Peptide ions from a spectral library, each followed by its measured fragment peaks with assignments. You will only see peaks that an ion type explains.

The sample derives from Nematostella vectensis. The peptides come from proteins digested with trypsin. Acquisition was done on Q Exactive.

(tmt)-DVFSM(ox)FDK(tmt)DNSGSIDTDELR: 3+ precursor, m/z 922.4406
158.090 13 y1-NH3+
175.117 71 y1+
230.167 100 whole tag
271.173 10 y2-NH3+
288.199 86 y2+
345.192 78 b1+
417.240 62 y3+
444.260 31 b2+
591.326 20 b3+
633.312 64 y5+
678.357 12 b4+
1023.484 22 b7-CH4SO+
1206.542 19 y11+
1495.769 30 b9-CH4SO+
1678.821 44 y13+
2068.996 21 b15-CH4SO+
2285.068 16 b17-CH4SO+
Reliability: near certain